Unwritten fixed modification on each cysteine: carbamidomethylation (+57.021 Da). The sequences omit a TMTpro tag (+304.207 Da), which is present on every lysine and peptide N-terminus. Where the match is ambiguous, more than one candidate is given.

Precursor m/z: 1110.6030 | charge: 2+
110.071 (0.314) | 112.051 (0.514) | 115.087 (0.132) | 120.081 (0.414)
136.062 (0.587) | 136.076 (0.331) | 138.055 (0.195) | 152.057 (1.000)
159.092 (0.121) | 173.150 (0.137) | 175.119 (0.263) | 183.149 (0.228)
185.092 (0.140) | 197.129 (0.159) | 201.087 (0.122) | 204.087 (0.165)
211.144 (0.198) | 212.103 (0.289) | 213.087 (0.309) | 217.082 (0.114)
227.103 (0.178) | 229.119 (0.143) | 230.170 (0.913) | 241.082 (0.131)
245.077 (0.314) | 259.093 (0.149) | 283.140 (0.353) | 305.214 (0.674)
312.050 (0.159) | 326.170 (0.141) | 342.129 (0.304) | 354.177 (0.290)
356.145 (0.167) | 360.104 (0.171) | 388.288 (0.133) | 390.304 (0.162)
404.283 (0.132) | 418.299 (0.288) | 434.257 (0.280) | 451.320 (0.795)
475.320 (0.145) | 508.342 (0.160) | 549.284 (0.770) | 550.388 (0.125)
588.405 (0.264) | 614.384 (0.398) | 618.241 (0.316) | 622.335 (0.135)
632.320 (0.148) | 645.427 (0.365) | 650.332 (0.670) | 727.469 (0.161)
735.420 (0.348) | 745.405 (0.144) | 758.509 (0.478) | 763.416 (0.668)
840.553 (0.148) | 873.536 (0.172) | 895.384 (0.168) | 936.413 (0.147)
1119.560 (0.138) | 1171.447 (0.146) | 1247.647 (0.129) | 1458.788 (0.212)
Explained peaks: 451.32 y1 +K, 614.38 y2 +Y, 727.47 y3 +L, 840.55 y4 +L, 434.26 b1 +E, 549.28 b2 +D, 650.33 b3 +T, 763.42 b4 +L, 632.32 b3-H2O, 745.41 b4-H2O, 622.34 a3, 735.42 a4, 356.15 int PEE, 618.24 int PEEFD, 120.08 immonium F, 136.08 immonium Y, 305.21 intact tag
First choice: EDTLPEEFDLLYK
Probability: 99%
Lower-ranked matches: none found
Molecular formula: C90[13C]14H160N16[15N]4O32
Calculated mass: 2219.1859 Da
Precursor error: +2.5 ppm
Bond coverage: 8 of 12
Source protein: Popeye domain-containing protein 2 (POPDC2, Q9HBU9)
Species: Homo sapiens
Precursor neutral mass: 2219.191 Da
Stretches of unproven order: P5-D9

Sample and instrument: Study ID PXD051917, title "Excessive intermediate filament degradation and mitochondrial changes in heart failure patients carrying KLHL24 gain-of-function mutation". The sample is from Homo sapiens. Protease: trypsin. Spectra from Orbitrap Exploris 480, fragmentation method HCD.